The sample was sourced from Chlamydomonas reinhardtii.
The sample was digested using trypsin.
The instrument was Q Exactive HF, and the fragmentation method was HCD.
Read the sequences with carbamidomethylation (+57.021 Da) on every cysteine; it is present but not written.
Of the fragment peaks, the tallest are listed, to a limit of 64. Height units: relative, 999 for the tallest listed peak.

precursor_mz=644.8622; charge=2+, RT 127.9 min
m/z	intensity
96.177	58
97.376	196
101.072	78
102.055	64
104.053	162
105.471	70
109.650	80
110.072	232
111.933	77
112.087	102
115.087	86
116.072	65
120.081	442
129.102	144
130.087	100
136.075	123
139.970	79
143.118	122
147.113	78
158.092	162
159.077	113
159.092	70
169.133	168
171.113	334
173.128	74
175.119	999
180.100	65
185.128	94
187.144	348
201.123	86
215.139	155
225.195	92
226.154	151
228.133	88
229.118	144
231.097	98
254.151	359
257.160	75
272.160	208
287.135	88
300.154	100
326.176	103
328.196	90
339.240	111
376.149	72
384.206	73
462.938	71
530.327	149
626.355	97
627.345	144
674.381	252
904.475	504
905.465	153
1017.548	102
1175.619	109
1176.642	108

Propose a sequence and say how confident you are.
* IGTITESIEAVR (almost certain, 99%)

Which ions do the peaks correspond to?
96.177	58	n/a
97.376	196	n/a
101.072	78	n/a
102.055	64	immonium E
104.053	162	n/a
105.471	70	n/a
109.650	80	n/a
110.072	232	n/a
111.933	77	n/a
112.087	102	immonium R-NH3
115.087	86	n/a
116.072	65	n/a
120.081	442	n/a
129.102	144	n/a
130.087	100	n/a
136.075	123	n/a
139.970	79	n/a
143.118	122	a2
147.113	78	n/a
158.092	162	y1-NH3
159.077	113	n/a
159.092	70	n/a
169.133	168	n/a
171.113	334	b2
173.128	74	n/a
175.119	999	y1
180.100	65	n/a
185.128	94	n/a
187.144	348	n/a
201.123	86	n/a
215.139	155	n/a
225.195	92	n/a
226.154	151	n/a
228.133	88	n/a
229.118	144	n/a
231.097	98	n/a
254.151	359	b3-H2O
257.160	75	y2-NH3
272.160	208	b3
287.135	88	n/a
300.154	100	int EAV
326.176	103	n/a
328.196	90	y3-NH3
339.240	111	n/a
376.149	72	n/a
384.206	73	n/a
462.938	71	n/a
530.327	149	n/a
626.355	97	n/a
627.345	144	n/a
674.381	252	y6
904.475	504	y8
905.465	153	n/a
1017.548	102	y9
1175.619	109	y11
1176.642	108	n/a